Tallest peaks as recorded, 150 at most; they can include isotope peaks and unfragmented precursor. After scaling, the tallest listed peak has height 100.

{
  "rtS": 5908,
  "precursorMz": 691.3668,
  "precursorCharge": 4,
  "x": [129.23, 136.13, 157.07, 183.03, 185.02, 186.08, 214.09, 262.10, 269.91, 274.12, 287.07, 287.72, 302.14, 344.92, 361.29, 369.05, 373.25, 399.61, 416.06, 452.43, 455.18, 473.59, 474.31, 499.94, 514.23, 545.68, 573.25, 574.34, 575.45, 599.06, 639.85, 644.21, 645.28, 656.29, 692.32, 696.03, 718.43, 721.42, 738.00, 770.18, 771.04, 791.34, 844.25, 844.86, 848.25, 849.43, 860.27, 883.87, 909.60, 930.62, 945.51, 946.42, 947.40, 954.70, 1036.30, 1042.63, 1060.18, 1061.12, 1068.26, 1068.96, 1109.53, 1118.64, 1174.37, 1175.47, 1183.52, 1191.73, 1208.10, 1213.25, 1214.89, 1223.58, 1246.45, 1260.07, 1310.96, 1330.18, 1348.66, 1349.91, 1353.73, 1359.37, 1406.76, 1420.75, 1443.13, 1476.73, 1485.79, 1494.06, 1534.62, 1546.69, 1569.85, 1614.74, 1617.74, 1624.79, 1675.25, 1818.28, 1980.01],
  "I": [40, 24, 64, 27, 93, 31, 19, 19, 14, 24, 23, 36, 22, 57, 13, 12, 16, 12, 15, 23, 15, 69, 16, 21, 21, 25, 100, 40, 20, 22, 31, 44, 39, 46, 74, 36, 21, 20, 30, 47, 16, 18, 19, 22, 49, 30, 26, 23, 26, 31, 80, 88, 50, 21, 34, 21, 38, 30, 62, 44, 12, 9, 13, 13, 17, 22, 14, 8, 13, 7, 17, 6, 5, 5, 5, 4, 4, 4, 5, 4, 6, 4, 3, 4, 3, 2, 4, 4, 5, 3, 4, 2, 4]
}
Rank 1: LAVN(+0.98)M(+15.99)VPFPRLHFFMPGFAPLTSR, probability 50% or LAVNM(+15.99)VPFPRLHFFMPGFAPLTSR picked at isotope +1, probability 25% or LAVNM(+15.99)VPFPR(+0.98)LHFFMPGFAPLTSR, probability 5%
Identified fragments, taking the likeliest candidate:
262.10	y2+
573.25	y5+
287.07	y5++
644.21	y6+
791.34	y7+
848.25	y8+
945.51	y9+
1223.58	y11+
1109.53	y19++
860.27	y22+++
883.87	y23+++
185.02	b2+
770.18	b13++
514.23	b13+++
844.25	b14++
909.60	b15++
1060.18	b18++
1353.73	y12-NH3+
1191.73	b21-H2O++
157.07	a2+ or y1-H2O+
574.34	y5+ M+1
849.43	y8+ M+1

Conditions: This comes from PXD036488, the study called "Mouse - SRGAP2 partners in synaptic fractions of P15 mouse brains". The sample was sourced from Mus musculus. The digestion used trypsin. Instrument: Orbitrap Fusion, HCD. Fragment masses are of low resolution, good to about 0.5 m/z.